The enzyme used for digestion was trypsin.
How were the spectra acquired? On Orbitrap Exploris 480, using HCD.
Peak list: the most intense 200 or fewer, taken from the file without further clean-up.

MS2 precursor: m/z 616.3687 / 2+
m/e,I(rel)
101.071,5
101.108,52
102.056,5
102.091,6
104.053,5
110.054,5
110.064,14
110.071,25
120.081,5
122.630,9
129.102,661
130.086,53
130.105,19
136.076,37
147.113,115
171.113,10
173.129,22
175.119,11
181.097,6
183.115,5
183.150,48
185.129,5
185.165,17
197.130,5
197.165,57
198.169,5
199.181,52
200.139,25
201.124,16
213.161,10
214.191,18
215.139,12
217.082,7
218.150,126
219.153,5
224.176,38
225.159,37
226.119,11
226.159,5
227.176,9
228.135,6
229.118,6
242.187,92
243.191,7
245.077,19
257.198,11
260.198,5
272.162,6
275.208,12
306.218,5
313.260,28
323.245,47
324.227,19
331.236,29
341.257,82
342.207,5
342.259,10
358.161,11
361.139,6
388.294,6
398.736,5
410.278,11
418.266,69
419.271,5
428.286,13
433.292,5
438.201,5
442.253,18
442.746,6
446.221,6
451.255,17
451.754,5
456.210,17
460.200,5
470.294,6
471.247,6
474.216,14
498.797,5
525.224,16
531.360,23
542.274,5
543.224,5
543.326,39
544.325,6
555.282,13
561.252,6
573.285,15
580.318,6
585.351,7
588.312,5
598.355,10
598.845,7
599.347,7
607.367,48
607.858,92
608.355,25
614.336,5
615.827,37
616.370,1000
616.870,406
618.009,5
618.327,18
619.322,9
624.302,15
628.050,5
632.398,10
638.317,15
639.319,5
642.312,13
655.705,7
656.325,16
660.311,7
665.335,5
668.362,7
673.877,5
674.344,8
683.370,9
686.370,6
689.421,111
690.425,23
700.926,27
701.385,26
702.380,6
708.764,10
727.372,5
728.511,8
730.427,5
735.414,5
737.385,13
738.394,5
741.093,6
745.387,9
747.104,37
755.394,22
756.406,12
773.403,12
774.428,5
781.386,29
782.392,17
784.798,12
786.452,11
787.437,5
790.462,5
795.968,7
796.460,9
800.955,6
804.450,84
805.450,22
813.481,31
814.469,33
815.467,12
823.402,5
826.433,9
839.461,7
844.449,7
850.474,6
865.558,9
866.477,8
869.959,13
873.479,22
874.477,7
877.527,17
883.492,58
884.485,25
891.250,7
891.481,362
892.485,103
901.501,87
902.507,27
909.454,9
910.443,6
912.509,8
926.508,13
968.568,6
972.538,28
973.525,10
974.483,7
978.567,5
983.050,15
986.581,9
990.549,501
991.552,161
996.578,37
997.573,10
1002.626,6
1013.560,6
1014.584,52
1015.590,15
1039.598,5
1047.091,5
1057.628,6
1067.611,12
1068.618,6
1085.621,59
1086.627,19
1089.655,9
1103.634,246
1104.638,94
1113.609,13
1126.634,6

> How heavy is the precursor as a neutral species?
1230.723 Da, the result of (m/z minus 1.00728) times 2.

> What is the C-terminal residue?
Lysine, i.e. K.

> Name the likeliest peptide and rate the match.
- KLVSDGTLSIAK [confident]

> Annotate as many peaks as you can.
147.113 y1 | 218.150 y2 | 331.236 y3 | 418.266 y4 | 632.398 y6 | 689.421 y7 | 804.450 y8 | 891.481 y9 | 990.549 y10 | 1103.634 y11 | 242.187 b2 | 341.257 b3 | 428.286 b4 | 701.385 b7 | 814.469 b8 | 901.501 b9 | 451.255 b9++ | 1014.584 b10 | 1085.621 b11 | 129.102 y1-H2O | 130.086 y1-NH3 | 200.139 y2-H2O | 201.124 y2-NH3 | 972.538 y10-H2O | 973.525 y10-NH3 | 224.176 b2-H2O | 225.159 b2-NH3 | 323.245 b3-H2O | 324.227 b3-NH3 | 410.278 b4-H2O | 683.370 b7-H2O | 796.460 b8-H2O | 398.736 b8-H2O++ | 883.492 b9-H2O | 442.253 b9-H2O++ | 442.746 b9-NH3++ | 996.578 b10-H2O | 498.797 b10-H2O++ | 1067.611 b11-H2O | 101.108 a1 | 214.191 a2 | 313.260 a3 | 1057.628 a11 | 607.367 precursor-H2O++ | 607.858 precursor-NH3++ | 616.370 precursor++ | 185.129 internal IA | 185.165 internal LV-CO | 197.130 internal TL-H2O | 213.161 internal LV | 215.139 internal TL | 272.162 internal GTL | 361.139 internal SDGT | 130.105 y1-H2O iso1 | 219.153 y2 iso1 | 243.191 b2 iso1 | 342.259 b3 iso1 | 419.271 y4 iso1 | 451.754 b9++ iso1 | 608.355 precursor-NH3++ iso1 | 616.870 precursor++ iso1 | 690.425 y7 iso1 | 805.450 y8 iso1 | 815.467 b8 iso1 | 892.485 y9 iso1 | 902.507 b9 iso1 | 991.552 y10 iso1 | 997.573 b10-H2O iso1 | 1015.590 b10 iso1 | 1068.618 b11-H2O iso1 | 1086.627 b11 iso1 | 1104.638 y11 iso1
Likely interfering peptide: IIDELKKPQPTISHHLNILKK [z=4] - 227.176 b2 | 275.208 y2 | 388.294 y3 | 471.247 b4 | 865.558 y7 | 1002.626 y8 | 1089.655 y9